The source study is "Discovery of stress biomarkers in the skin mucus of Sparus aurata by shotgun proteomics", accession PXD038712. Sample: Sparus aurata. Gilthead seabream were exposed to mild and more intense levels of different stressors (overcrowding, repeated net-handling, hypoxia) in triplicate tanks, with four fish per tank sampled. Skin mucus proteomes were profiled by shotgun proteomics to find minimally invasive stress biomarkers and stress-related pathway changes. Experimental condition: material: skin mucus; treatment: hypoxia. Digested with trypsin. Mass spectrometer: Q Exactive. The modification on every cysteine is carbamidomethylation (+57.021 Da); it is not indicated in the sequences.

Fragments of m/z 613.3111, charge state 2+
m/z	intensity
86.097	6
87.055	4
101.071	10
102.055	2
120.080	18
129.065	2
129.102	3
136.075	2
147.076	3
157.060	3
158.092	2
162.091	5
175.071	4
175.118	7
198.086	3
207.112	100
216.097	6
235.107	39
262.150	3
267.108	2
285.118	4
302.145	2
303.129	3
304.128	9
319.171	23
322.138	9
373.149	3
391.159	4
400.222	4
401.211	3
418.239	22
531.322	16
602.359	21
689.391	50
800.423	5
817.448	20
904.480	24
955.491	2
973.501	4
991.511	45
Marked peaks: imm L/I at 86.097, imm Q at 101.071, imm F at 120.080, internal SS-CO at 147.076, internal SS-H2O at 157.060, y1-NH3 at 158.092, internal SS at 175.071, y1 at 175.118, internal SQ-H2O at 198.086, a2 at 207.112, internal SQ at 216.097, b2 at 235.107, y2 at 262.150, internal SSQ-H2O at 285.118, y3-NH3 at 302.145, internal SSQ at 303.129, b3-H2O at 304.128, y3 at 319.171, b3 at 322.138, b4-H2O at 391.159, y4-NH3 at 401.211, y4 at 418.239, y5 at 531.322, y6 at 602.359, y7 at 689.391, y8-NH3 at 800.423, y8 at 817.448, y9 at 904.480, y10-H2O at 973.501, y10 at 991.511
Proposed sequence: SFSSQSAIVGSR
Certainty: confident, 99%
Modified residues: none
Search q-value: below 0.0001
Protein: Keratin 5 (LOC115584555, A0A671UA90)
Position in protein: 46-57
Organism: Sparus aurata
Measured neutral mass: 1224.608 Da